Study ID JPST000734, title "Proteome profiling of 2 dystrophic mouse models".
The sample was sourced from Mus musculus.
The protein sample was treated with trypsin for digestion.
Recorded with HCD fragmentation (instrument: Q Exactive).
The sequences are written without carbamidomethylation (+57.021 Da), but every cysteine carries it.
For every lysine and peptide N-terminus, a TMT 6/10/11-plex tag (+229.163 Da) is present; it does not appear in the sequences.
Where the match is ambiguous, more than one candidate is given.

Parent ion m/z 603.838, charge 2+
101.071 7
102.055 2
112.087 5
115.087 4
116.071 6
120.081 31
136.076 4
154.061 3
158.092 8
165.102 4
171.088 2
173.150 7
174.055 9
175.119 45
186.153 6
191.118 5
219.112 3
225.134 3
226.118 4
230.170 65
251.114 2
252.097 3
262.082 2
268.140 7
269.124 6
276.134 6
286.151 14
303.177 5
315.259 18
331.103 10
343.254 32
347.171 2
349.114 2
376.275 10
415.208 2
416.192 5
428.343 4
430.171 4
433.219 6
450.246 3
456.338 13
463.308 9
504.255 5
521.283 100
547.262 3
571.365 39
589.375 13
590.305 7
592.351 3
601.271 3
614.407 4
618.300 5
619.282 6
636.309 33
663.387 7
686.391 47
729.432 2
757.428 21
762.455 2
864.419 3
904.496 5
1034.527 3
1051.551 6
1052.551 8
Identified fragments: 521.283 y4; 230.170 intact tag; 686.391 b4; 175.119 y1; 571.365 b3; 636.309 y5; 343.254 b1; 120.081 Imm-F; 757.428 b5; 315.259 a1; 286.151 y2-NH3; 456.338 b2; 158.092 y1-NH3; 101.071 Imm-Q; 276.134 internal-FQ; 433.219 y3-NH3; 619.282 y5-NH3; 904.496 b6; 112.087 Imm-R-NH3; 191.118 internal-AF-CO; 303.177 y2; 504.255 y4-NH3; 428.343 a2; 864.419 y7; 450.246 y3; 219.112 internal-AF; 347.171 internal-AFQ; 729.432 a5
Suggested sequence: LLDN[Deamidated]AFQR
Probability: 99%
Modified residues: deamidation on N4
Formula: C51[13C]4H88N13[15N]O16
Calculated monoisotopic mass: 1205.6607 Da
Share of listed intensity explained: 74%
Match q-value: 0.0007
Source protein: Keratocan (Kera, O35367)
Protein positions: 179-186
Measured neutral mass: 1205.661 Da